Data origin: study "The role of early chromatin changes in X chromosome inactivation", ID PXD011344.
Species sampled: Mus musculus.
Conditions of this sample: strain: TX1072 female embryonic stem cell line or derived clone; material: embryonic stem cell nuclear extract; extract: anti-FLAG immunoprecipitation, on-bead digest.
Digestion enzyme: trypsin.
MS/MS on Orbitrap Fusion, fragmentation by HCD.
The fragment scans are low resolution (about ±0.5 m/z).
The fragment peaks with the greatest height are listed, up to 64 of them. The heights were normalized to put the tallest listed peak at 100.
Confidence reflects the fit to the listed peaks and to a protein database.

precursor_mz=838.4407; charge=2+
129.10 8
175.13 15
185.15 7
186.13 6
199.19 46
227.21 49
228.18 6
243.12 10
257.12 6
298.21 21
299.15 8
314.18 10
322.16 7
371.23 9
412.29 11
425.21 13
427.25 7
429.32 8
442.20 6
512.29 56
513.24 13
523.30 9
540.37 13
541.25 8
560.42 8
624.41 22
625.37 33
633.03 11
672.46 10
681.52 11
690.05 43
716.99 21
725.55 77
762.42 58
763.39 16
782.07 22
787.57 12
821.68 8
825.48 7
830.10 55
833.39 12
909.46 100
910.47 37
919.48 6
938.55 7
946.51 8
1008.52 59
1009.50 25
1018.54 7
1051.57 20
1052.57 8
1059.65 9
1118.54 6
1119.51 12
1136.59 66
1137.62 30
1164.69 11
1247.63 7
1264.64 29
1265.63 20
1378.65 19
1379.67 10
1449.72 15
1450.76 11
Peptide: LLANQQVFHISCFR, probability 99%
Formula: C76H118N22O19S
Precursor error: +0.2 ppm
Source protein: LIM domain and actin-binding protein 1 (Lima1, Q9ERG0)
Observed mass: 1674.867 Da
Order not fixed by the main ion series: none
Fragment annotation: 175.13 (y1) | 199.19 (a2) | 227.21 (b2) | 298.21 (b3) | 322.16 (y2) | 412.29 (b4) | 425.21 (y3) | 512.29 (y4) | 513.24 (y4 isotope) | 523.30 (b5-NH3) | 540.37 (b5) | 625.37 (y5) | 633.03 (y10++) | 690.05 (y11++) | 725.55 (y12++) | 762.42 (y6) | 763.39 (y6 isotope) | 782.07 (y13++) | 909.46 (y7) | 910.47 (y7 isotope) | 1008.52 (y8) | 1009.50 (y8 isotope) | 1051.57 (b9) | 1052.57 (b9 isotope) | 1118.54 (y9-H2O) | 1119.51 (y9-NH3) | 1136.59 (y9) | 1137.62 (y9 isotope) | 1164.69 (b10) | 1247.63 (y10-NH3) | 1264.64 (y10) | 1265.63 (y10 isotope) | 1378.65 (y11) | 1379.67 (y11 isotope) | 1449.72 (y12) | 1450.76 (y12 isotope)